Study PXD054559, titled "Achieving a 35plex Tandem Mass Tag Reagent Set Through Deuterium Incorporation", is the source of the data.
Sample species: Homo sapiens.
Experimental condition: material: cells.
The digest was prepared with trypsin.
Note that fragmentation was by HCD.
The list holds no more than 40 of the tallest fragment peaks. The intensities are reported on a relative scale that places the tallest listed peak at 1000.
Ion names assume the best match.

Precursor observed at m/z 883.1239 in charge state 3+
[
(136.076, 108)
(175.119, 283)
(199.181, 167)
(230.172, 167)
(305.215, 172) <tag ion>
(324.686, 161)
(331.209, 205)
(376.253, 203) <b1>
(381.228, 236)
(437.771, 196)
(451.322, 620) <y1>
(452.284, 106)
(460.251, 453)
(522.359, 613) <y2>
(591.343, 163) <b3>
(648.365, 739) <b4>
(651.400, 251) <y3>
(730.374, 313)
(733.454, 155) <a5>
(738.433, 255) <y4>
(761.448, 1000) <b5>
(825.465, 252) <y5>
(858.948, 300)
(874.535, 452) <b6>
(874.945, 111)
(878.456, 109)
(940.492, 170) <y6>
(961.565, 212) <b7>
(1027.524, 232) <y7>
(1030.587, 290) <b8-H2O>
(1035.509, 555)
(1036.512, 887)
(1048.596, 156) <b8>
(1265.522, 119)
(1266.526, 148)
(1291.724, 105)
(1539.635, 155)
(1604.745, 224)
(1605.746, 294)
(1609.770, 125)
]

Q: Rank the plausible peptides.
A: [TMTpro]-ASQGLLSSIENSESDSSEAK[TMTpro]
Confidence: 99%

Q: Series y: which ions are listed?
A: y1, y2, y3, y4, y5, y6 and y7.

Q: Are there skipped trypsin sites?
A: The peptide contains none.